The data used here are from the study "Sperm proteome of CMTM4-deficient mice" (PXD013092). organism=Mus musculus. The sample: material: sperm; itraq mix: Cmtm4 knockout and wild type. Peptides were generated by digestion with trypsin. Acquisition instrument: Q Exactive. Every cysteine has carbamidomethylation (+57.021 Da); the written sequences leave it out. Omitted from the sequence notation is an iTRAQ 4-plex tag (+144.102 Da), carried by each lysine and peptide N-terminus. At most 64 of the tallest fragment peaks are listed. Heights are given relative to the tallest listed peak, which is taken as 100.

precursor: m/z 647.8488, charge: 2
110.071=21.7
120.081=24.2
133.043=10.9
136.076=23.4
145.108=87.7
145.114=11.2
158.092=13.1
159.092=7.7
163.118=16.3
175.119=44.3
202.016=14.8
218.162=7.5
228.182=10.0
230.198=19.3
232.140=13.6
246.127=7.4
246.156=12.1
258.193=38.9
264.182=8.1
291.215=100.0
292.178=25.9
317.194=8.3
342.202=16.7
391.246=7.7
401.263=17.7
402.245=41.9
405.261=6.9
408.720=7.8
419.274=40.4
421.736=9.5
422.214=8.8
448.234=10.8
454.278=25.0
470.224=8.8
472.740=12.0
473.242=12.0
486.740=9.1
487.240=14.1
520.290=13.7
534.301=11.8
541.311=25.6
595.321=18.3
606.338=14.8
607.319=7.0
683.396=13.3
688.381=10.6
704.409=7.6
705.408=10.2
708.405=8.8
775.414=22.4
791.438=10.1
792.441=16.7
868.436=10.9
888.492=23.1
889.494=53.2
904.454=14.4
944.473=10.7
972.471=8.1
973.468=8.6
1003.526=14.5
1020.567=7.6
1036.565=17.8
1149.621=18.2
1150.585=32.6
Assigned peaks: 120.081: imm F | 136.076: imm Y | 145.108: cleaved tag | 264.182: a1+ | 291.215: y1+ | 292.178: b1+ | 391.246: b2+ | 454.278: y2+ | 520.290: b3+ | 541.311: y3+ | 607.319: b4+ | 688.381: y4+ | 775.414: y5+ | 904.454: y6+ | 1003.526: y7+
Proposed peptide: FVESFSYK [very high, 99%]
Molecular formula: C57[13C]6H91N11[15N]2O16
Theoretical neutral mass: 1293.6849 Da
Intensity explained: 35%
Taxon: Mus musculus
Measured neutral mass: 1293.683 Da